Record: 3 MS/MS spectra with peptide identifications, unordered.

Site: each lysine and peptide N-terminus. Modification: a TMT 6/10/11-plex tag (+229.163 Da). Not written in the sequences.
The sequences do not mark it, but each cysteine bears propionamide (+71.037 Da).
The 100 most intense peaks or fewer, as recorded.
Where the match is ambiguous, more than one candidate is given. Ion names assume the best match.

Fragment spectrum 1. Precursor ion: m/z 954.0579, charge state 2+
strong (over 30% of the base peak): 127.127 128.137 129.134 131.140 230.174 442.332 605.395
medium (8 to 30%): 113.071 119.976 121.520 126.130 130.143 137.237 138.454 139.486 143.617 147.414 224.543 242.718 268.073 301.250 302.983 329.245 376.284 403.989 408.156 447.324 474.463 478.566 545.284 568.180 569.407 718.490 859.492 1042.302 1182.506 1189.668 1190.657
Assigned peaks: y(8)+ (1189.668), b(1)+ (329.245), b(3)+ (605.395), tag reporter (126.130), tag reporter (127.127), tag reporter (128.137), tag reporter (129.134), tag reporter (130.143), tag reporter (131.140)
Candidate peptides:
- VLYLPSFFTYAK (confidence 90%)
Theoretical neutral mass: 1906.1010 Da | Precursor error: +0.1 ppm

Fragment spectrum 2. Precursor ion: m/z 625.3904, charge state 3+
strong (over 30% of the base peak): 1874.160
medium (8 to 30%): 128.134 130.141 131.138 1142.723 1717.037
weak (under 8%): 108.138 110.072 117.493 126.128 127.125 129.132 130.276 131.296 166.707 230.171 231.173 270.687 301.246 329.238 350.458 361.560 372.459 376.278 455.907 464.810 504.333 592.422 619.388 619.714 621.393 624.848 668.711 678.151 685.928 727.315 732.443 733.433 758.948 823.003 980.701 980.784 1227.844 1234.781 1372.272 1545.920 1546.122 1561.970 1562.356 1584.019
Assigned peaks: y(1)+ (376.278), y(2)+ (504.333), y(4)+ (732.443), y(9)+ (1545.920), b(1)+ (329.238), b(4)++ (464.810), b(6)+ (1142.723), b(7)++ (621.393), b(8)++ (685.928), a(1)+ (301.246), parent-H2O+++ (619.388), parent-NH3+++ (619.714), parent+ (1874.160), cleaved tag (230.171), tag reporter (126.128), tag reporter (127.125), tag reporter (128.134), tag reporter (129.132), tag reporter (130.141), tag reporter (131.138), cleaved tag isotope (231.173)
Candidate peptides:
- VLEKVDVEQK (confidence 99%)
Theoretical neutral mass: 1873.1493 Da | Precursor error: +0.0 ppm

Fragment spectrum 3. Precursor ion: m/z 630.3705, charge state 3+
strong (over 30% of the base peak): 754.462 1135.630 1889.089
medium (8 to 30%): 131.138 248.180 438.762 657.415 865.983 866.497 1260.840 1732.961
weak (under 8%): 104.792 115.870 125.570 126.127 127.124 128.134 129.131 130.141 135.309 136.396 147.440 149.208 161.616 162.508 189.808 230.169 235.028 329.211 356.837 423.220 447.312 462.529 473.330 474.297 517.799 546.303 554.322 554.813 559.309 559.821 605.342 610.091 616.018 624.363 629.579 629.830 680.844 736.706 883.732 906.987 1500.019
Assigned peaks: y(2)+ (473.330), y(4)+ (657.415), y(4)++ (329.211), y(5)+ (754.462), b(4)++ (438.762), b(6)++ (517.799), b(7)+ (1135.630), parent-H2O+++ (624.363), parent+ (1889.089), cleaved tag (230.169), tag reporter (126.127), tag reporter (127.124), tag reporter (128.134), tag reporter (129.131), tag reporter (130.141), tag reporter (131.138)
Candidate peptides:
- SKSDASTPPSPK (confidence 90%)
Theoretical neutral mass: 1888.0874 Da | Precursor error: +1.2 ppm

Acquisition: This one is from Mus musculus. Sample conditions: material: brain myelin; mixed conditions: wild type and FA2H knockout at 6, 13 and 17 months. The sample was digested using trypsin. Instrument: LTQ Orbitrap Velos. Fragment peaks have been charge-reduced to 1+ wherever their charge could be determined.